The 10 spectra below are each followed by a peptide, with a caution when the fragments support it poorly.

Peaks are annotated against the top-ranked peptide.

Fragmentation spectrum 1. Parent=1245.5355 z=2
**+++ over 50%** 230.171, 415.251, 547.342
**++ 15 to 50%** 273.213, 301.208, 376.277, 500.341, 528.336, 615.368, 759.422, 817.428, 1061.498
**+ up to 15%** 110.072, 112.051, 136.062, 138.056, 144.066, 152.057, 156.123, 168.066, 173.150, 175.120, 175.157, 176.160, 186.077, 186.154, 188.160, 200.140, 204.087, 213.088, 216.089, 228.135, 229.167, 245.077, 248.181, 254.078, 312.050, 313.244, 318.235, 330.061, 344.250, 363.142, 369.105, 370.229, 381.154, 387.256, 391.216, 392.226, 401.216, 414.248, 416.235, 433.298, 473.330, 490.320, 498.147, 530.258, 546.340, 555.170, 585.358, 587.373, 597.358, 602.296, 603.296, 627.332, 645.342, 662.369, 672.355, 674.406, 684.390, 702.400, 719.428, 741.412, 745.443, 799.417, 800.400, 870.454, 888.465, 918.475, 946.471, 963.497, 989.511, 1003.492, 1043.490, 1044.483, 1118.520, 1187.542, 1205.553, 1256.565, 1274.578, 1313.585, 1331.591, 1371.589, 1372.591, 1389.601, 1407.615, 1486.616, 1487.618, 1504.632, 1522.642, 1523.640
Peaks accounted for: 376.277 (y1 +K[TMT6plex]) | 433.298 (y2 +G) | 490.320 (y3 +G) | 547.342 (y4 +G) | 662.369 (y5 +D) | 759.422 (y6 +P) | 888.465 (y7 +E) | 1003.492 (y8 +D) | 1205.553 (y10 +SD) | 301.208 (b1 +[TMT6plex]-A) | 415.251 (b2 +N) | 528.336 (b3 +L) | 615.368 (b4 +S) | 702.400 (b5 +S) | 817.428 (b6 +D) | 946.471 (b7 +E) | 1061.498 (b8 +D) | 1118.520 (b9 +G) | 645.342 (y5-NH3) | 741.412 (y6-H2O) | 870.454 (y7-H2O) | 1331.591 (y12-H3PO4) | 597.358 (b4-H2O) | 684.390 (b5-H2O) | 799.417 (b6-H2O) | 800.400 (b6-NH3) | 1043.490 (b8-H2O) | 1187.542 (b10-H3PO4) | 1274.578 (b11-H3PO4) | 1389.601 (b12-H3PO4) | 1504.632 (b13-H3PO4) | 273.213 (a1) | 387.256 (a2) | 500.341 (a3) | 587.373 (a4) | 674.406 (a5) | 918.475 (a7) | 200.140 (internal NL-CO) | 213.088 (internal PD) | 228.135 (internal NL) | 245.077 (internal DE) | 230.171 (intact tag)
ID: [TMT6plex]-ANLSSDEDGS[Phospho]SDDEPDGGGK[TMT6plex]
Reliability: tentative
Other contenders: [TMT6plex]-ANLSSDEDGSS[Phospho]DDEPDGGGK[TMT6plex] (tentative)
Protein's organism: Mus musculus; Precursor neutral mass: 2489.056 Da

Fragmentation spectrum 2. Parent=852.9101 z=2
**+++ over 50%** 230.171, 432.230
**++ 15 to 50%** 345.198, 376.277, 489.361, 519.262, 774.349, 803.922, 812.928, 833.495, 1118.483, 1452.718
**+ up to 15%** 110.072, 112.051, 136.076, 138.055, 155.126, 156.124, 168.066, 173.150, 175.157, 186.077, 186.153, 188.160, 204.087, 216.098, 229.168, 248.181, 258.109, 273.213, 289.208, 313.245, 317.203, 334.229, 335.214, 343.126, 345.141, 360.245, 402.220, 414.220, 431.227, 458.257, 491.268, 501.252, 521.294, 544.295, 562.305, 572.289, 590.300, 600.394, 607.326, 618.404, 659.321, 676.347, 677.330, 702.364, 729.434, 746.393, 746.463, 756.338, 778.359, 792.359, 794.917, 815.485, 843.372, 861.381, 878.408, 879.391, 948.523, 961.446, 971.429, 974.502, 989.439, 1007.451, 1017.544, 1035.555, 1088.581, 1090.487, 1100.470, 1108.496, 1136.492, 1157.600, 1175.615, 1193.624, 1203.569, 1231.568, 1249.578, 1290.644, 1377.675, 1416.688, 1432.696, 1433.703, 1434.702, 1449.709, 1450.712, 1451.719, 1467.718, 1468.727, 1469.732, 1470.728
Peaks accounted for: 376.277 (y1 +K[TMT6plex]) | 489.361 (y2 +I) | 618.404 (y3 +E) | 746.463 (y4 +Q) | 833.495 (y5 +S) | 948.523 (y6 +D) | 317.203 (b1 +[TMT6plex]-S) | 432.230 (b2 +D) | 519.262 (b3 +S) | 590.300 (b4 +A) | 600.394 (y3-H2O) | 729.434 (y4-NH3) | 815.485 (y5-H2O) | 1017.544 (y7-H3PO4) | 1088.581 (y8-H3PO4) | 1175.615 (y9-H3PO4) | 1290.644 (y10-H3PO4) | 414.220 (b2-H2O) | 501.252 (b3-H2O) | 572.289 (b4-H2O) | 659.321 (b5-H3PO4) | 774.349 (b6-H3PO4) | 861.381 (b7-H3PO4) | 989.439 (b8-H3PO4) | 1118.483 (b9-H3PO4) | 1231.568 (b10-H3PO4) | 289.208 (a1) | 491.268 (a3) | 562.305 (a4) | 803.922 (prec-H3PO4++) | 216.098 (internal SQ) | 258.109 (internal QE) | 345.141 (internal SQE) | 230.171 (intact tag)
ID: [TMT6plex]-SDSAS[Phospho]DSQEIK[TMT6plex]
Reliability: good
Other contenders: nothing close
Molecular formula: C61[13C]8H116N15[15N]2O30P; Calculated mass: 1703.8021 Da; Precursor error: +2.1 ppm; Protein's organism: Mus musculus; Precursor neutral mass: 1703.806 Da

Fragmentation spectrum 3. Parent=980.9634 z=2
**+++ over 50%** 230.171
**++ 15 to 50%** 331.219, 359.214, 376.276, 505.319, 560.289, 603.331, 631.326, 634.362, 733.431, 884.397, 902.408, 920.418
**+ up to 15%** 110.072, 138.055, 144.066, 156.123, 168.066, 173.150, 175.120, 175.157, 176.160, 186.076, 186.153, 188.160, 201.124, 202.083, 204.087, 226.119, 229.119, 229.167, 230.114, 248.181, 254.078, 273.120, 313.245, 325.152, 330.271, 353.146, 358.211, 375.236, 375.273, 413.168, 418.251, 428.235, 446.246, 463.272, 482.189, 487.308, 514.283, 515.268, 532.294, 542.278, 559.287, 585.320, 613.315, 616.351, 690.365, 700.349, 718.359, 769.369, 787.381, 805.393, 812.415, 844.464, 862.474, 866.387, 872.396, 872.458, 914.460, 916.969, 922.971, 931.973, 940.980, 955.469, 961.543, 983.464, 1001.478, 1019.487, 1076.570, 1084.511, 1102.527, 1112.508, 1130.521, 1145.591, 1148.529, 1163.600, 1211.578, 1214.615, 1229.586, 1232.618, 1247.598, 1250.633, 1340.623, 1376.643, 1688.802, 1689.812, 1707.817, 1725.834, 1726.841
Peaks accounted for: 376.276 (y1 +K[TMT6plex]) | 505.319 (y2 +E) | 634.362 (y3 +E) | 733.431 (y4 +V) | 862.474 (y5 +E) | 961.543 (y6 +V) | 1076.570 (y7 +D) | 359.214 (b1 +[TMT6plex]-Q[Deamidated]) | 446.246 (b2 +S) | 560.289 (b3 +N) | 631.326 (b4 +A) | 718.359 (b5 +S) | 487.308 (y2-H2O) | 616.351 (y3-H2O) | 844.464 (y5-H2O) | 1145.591 (y8-H3PO4) | 1232.618 (y9-H3PO4) | 428.235 (b2-H2O) | 542.278 (b3-H2O) | 613.315 (b4-H2O) | 700.349 (b5-H2O) | 787.381 (b6-H3PO4) | 902.408 (b7-H3PO4) | 1001.478 (b8-H3PO4) | 1130.521 (b9-H3PO4) | 1229.586 (b10-H3PO4) | 331.219 (a1) | 418.251 (a2) | 532.294 (a3) | 603.331 (a4) | 690.365 (a5) | 931.973 (prec-H3PO4++) | 201.124 (internal VE-CO) | 202.083 (internal SN) | 229.119 (internal VE) | 273.120 (internal SNA) | 230.171 (intact tag)
ID: [TMT6plex]-Q[Deamidated]SNASS[Phospho]DVEVEEK[TMT6plex]
Reliability: good
Other contenders: [TMT6plex]-Q[Deamidated]SNAS[Phospho]SDVEVEEK[TMT6plex] (speculative)
Molecular formula: C72[13C]8H132N17[15N]2O35P; Calculated mass: 1959.9080 Da; Precursor error: +2.2 ppm; Protein's organism: Mus musculus; Precursor neutral mass: 1959.912 Da

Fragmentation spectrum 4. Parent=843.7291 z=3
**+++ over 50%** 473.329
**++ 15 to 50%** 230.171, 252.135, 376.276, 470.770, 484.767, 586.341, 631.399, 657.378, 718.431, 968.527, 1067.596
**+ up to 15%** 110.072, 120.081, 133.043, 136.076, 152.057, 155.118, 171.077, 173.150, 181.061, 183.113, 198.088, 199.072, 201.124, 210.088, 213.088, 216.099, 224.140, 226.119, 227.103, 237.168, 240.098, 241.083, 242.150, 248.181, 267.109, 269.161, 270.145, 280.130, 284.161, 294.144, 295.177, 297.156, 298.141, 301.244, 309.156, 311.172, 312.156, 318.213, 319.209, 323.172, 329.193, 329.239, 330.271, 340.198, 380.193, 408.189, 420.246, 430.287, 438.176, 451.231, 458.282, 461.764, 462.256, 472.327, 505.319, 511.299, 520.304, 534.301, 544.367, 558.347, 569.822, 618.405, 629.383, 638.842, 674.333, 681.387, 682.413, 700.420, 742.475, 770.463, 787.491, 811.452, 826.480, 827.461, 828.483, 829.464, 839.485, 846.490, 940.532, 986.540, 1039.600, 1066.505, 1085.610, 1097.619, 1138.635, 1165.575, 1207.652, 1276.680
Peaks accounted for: 376.276 (y1 +K[TMT6plex]) | 473.329 (y2 +P) | 237.168 (y2++) | 544.367 (y3 +A) | 631.399 (y4 +S) | 718.431 (y5 +S) | 846.490 (y6 +Q) | 329.239 (b1 +[TMT6plex]-V) | 458.282 (b2 +E) | 586.341 (b3 +Q) | 657.378 (b4 +A) | 770.463 (b5 +L) | 1066.505 (b7 +S[Phospho]E) | 1165.575 (b8 +V) | 700.420 (y5-H2O) | 828.483 (y6-H2O) | 829.464 (y6-NH3) | 839.485 (b6-H3PO4) | 968.527 (b7-H3PO4) | 1067.596 (b8-H3PO4) | 1138.635 (b9-H3PO4) | 301.244 (a1) | 430.287 (a2) | 558.347 (a3) | 629.383 (a4) | 742.475 (a5) | 198.088 (internal QS-H2O) | 216.099 (internal QS) | 242.150 (internal LQ) | 230.171 (intact tag)
ID: [TMT6plex]-VEQALS[Phospho]EVAS[Phospho]S[Phospho]LQSSAPK[TMT6plex]
Reliability: firm
Other contenders: nothing close
Molecular formula: C93[13C]8H174N23[15N]2O43P3; Calculated mass: 2528.1619 Da; Precursor error: +1.4 ppm; Protein's organism: Mus musculus; Precursor neutral mass: 2528.165 Da

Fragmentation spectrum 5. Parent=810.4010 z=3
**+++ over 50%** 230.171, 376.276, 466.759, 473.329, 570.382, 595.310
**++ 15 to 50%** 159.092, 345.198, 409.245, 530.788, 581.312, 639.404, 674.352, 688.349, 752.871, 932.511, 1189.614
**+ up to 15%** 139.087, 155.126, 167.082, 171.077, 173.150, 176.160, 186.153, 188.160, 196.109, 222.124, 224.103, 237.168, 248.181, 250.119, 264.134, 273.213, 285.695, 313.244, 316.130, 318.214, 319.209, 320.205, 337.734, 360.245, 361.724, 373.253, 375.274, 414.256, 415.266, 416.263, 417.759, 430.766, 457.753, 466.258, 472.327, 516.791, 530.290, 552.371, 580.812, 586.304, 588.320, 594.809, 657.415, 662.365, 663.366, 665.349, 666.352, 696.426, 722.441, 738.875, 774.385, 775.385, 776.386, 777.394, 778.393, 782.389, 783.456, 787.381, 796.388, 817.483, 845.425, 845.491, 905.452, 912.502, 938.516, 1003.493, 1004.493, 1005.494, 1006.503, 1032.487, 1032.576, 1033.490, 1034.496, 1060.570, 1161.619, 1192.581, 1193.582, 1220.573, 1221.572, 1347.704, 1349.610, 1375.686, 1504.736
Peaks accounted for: 376.276 (y1 +K[TMT6plex]) | 473.329 (y2 +P) | 237.168 (y2++) | 570.382 (y3 +P) | 285.695 (y3++) | 345.198 (b1 +[TMT6plex]-D) | 817.483 (b3 +K[TMT6plex]D) | 409.245 (b3++) | 932.511 (b4 +D) | 466.759 (b4++) | 1060.570 (b5 +Q) | 530.788 (b5++) | 1189.614 (b6 +E) | 595.310 (b6++) | 1375.686 (b7 +W) | 688.349 (b7++) | 1504.736 (b8 +E) | 752.871 (b8++) | 796.388 (b9++ +S) | 552.371 (y3-H2O) | 639.404 (y4-H3PO4) | 320.205 (y4-H3PO4++) | 1034.496 (y13-NH3++) | 457.753 (b4-H2O++) | 586.304 (b6-H2O++) | 787.381 (b9-H2O++) | 1032.576 (a5) | 1161.619 (a6) | 1347.704 (a7) | 316.130 (internal EW) | 588.320 (internal K[TMT6plex]DD) | 159.092 (immonium W) | 230.171 (intact tag)
ID: [TMT6plex]-DK[TMT6plex]DDQEWESTS[Phospho]PPK[TMT6plex]
Reliability: fair
Other contenders: [TMT6plex]-DK[TMT6plex]DDQEWES[Phospho]TSPPK[TMT6plex] (speculative); [TMT6plex]-DK[TMT6plex]DDQEWEST[Phospho]SPPK[TMT6plex] (speculative)
Protein's organism: Mus musculus; Precursor neutral mass: 2428.181 Da

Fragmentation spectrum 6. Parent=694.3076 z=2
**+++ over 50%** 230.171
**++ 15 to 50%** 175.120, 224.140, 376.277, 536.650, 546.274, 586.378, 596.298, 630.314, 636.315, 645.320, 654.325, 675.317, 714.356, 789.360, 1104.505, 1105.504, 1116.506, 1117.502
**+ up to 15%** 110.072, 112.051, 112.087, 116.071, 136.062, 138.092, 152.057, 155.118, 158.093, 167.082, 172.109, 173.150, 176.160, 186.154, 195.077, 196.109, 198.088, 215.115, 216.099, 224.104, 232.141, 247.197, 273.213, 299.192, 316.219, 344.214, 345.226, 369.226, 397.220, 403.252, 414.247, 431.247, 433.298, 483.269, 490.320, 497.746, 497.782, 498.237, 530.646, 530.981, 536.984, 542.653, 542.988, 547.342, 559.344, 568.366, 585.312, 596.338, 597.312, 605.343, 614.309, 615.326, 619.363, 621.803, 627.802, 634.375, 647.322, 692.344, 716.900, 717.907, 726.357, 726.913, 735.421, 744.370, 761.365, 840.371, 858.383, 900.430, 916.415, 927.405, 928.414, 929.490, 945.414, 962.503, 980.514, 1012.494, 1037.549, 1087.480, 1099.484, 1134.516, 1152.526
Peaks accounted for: 175.120 (y1 +R) | 232.141 (y2 +G) | 345.226 (y3 +I) | 344.214 (b1 +[TMT6plex]-N) | 431.247 (b2 +S) | 546.274 (b3 +D) | 675.317 (b4 +E) | 789.360 (b5 +N) | 158.093 (y1-NH3) | 215.115 (y2-NH3) | 414.247 (y4-H3PO4) | 615.326 (y6-H3PO4) | 744.370 (y7-H3PO4) | 858.383 (b6-H2O) | 945.414 (b7-H3PO4) | 316.219 (a1) | 403.252 (a2) | 647.322 (a4) | 761.365 (a5) | 645.320 (prec-H3PO4++) | 112.087 (immonium R-NH3) | 230.171 (intact tag)
ID: [TMT6plex]-NSDENSS[Phospho]IGR
Reliability: good
Other contenders: [TMT6plex]-NSDENS[Phospho]SIGR (speculative)
Molecular formula: C48[13C]4H88N16[15N]O25P; Calculated mass: 1386.5979 Da; Precursor error: +1.9 ppm; Protein's organism: Mus musculus; Precursor neutral mass: 1386.601 Da

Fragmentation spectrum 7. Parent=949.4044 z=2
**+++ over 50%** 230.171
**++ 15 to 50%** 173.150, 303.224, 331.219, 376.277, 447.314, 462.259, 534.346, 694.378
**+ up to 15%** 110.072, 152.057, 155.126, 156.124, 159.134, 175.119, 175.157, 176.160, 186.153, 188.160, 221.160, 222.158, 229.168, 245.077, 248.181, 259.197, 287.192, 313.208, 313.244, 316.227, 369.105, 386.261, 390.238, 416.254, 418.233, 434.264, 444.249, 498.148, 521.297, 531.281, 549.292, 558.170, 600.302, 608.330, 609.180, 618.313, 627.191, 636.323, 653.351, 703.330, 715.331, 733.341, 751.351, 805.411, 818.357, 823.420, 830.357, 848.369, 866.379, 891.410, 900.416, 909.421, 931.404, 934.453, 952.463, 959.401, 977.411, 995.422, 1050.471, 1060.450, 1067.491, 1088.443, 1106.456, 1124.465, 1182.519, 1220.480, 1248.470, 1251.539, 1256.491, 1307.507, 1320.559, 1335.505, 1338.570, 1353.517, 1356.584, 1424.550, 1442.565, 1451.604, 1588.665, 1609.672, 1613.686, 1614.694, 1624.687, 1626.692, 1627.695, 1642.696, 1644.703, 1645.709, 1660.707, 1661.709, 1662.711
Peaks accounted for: 376.277 (y1 +K[TMT6plex]) | 447.314 (y2 +A) | 534.346 (y3 +S) | 694.378 (y4 +C[Carbamidomethyl]) | 823.420 (y5 +E) | 952.463 (y6 +E) | 1067.491 (y7 +D) | 1182.519 (y8 +D) | 331.219 (b1 +[TMT6plex]-T) | 462.259 (b2 +M) | 549.292 (b3 +S) | 805.411 (y5-H2O) | 934.453 (y6-H2O) | 1050.471 (y7-NH3) | 1251.539 (y9-H3PO4) | 1338.570 (y10-H3PO4) | 444.249 (b2-H2O) | 531.281 (b3-H2O) | 618.313 (b4-H3PO4) | 733.341 (b5-H3PO4) | 848.369 (b6-H3PO4) | 977.411 (b7-H3PO4) | 1106.456 (b8-H3PO4) | 1353.517 (b10-H3PO4) | 1424.550 (b11-H3PO4) | 303.224 (a1) | 434.264 (a2) | 521.297 (a3) | 900.416 (prec-H3PO4++) | 245.077 (internal DE) | 230.171 (intact tag)
ID: [TMT6plex]-TMSS[Phospho]DDEEC[Carbamidomethyl]SAK[TMT6plex]
Reliability: good
Other contenders: nothing close
Molecular formula: C66[13C]8H123N16[15N]2O33PS2; Calculated mass: 1896.7888 Da; Precursor error: +2.9 ppm; Protein's organism: Mus musculus; Precursor neutral mass: 1896.794 Da

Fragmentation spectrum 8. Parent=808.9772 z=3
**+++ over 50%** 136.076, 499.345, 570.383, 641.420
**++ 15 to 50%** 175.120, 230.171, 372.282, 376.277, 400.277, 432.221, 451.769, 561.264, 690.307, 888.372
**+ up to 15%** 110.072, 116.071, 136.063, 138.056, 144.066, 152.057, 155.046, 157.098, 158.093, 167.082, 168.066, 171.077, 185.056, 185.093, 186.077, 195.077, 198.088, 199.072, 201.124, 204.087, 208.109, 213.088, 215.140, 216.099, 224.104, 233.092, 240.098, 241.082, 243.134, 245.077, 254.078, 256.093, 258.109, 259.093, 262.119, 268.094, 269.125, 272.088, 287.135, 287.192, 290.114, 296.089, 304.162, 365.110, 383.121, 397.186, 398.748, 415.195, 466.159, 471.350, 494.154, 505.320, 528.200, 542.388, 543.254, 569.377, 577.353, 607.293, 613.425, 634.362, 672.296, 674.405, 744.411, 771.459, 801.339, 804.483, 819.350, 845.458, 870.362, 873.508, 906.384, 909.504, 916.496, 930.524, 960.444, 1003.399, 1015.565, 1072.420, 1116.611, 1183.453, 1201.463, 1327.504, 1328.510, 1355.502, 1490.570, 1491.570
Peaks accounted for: 175.120 (y1 +R) | 304.162 (y2 +E) | 432.221 (y3 +Q) | 561.264 (y4 +E) | 690.307 (y5 +E) | 819.350 (y6 +E) | 287.192 (b1 +[TMT6plex]-G) | 400.277 (b2 +L) | 499.345 (b3 +V) | 570.383 (b4 +A) | 641.420 (b5 +A) | 804.483 (b6 +Y) | 158.093 (y1-NH3) | 287.135 (y2-NH3) | 415.195 (y3-NH3) | 543.254 (y4-H2O) | 672.296 (y5-H2O) | 801.339 (y6-H2O) | 888.372 (y7-H3PO4) | 1003.399 (y8-H3PO4) | 873.508 (b7-H3PO4) | 930.524 (b8-H3PO4) | 372.282 (a2) | 471.350 (a3) | 542.388 (a4) | 613.425 (a5) | 240.098 (internal EQ-H2O) | 241.082 (internal EE-H2O) | 258.109 (internal EQ) | 259.093 (internal EE) | 136.076 (immonium Y) | 230.171 (intact tag)
ID: [TMT6plex]-GLVAAYS[Phospho]GES[Phospho]DS[Phospho]EEEQER
Reliability: firm
Other contenders: nothing close
Molecular formula: C87[13C]4H145N23[15N]O47P3; Calculated mass: 2423.9011 Da; Precursor error: +3.6 ppm; Protein's organism: Mus musculus; Precursor neutral mass: 2423.910 Da

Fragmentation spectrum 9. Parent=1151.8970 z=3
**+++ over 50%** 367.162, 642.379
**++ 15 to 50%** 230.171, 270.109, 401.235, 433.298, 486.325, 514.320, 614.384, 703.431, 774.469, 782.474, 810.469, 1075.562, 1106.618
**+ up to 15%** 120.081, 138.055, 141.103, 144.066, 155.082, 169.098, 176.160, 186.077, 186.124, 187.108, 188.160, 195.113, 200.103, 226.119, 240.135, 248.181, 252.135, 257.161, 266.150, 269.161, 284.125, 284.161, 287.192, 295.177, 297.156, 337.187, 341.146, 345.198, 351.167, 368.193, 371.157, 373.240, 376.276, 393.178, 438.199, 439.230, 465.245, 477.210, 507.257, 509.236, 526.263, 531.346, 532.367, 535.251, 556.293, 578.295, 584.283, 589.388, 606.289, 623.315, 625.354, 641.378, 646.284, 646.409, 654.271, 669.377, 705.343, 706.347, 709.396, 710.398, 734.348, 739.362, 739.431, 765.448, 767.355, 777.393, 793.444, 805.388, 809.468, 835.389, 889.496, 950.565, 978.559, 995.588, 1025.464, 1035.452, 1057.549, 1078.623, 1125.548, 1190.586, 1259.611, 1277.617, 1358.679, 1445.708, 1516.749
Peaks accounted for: no ion series assigned
ID: none found
Precursor neutral mass: 3452.669 Da

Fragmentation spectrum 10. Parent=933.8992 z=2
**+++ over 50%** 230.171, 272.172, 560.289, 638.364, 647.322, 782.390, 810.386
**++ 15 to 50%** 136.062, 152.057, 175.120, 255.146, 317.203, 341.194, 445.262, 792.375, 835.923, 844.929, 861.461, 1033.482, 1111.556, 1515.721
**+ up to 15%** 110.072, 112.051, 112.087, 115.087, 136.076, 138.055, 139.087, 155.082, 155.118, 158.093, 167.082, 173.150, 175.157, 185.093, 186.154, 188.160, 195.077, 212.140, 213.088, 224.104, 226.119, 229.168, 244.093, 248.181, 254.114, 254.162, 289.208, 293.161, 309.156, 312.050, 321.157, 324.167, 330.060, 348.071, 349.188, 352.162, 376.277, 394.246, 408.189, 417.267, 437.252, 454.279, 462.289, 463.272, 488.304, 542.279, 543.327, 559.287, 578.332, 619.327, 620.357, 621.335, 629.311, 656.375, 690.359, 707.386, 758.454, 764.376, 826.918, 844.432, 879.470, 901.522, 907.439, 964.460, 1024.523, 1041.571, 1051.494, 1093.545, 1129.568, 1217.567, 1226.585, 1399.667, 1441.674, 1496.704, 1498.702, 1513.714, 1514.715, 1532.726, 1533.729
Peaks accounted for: 175.120 (y1 +R) | 272.172 (y2 +P) | 317.203 (b1 +[TMT6plex]-S) | 445.262 (b2 +Q) | 560.289 (b3 +D) | 647.322 (b4 +S) | 810.386 (b5 +Y) | 907.439 (b6 +P) | 964.460 (b7 +G) | 158.093 (y1-NH3) | 254.162 (y2-H2O) | 255.146 (y2-NH3) | 341.194 (y3-H3PO4) | 454.279 (y4-H3PO4) | 638.364 (y6-H3PO4) | 542.279 (b3-H2O) | 629.311 (b4-H2O) | 792.375 (b5-H2O) | 1033.482 (b8-H3PO4) | 1217.567 (b10-H3PO4) | 289.208 (a1) | 417.267 (a2) | 619.327 (a4) | 782.390 (a5) | 155.082 (internal PG) | 167.082 (internal PS-H2O) | 185.093 (internal PS) | 244.093 (internal QD) | 112.087 (immonium R-NH3) | 136.076 (immonium Y) | 230.171 (intact tag)
ID: [TMT6plex]-SQDSYPGS[Phospho]PSLS[Phospho]PR
Reliability: good
Other contenders: [TMT6plex]-SQDSYPGSPS[Phospho]LS[Phospho]PR (speculative)
Molecular formula: C70[13C]4H118N19[15N]O32P2; Calculated mass: 1865.7801 Da; Precursor error: +2.0 ppm; Protein's organism: Mus musculus; Precursor neutral mass: 1865.784 Da

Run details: Taxonomy: Mus musculus.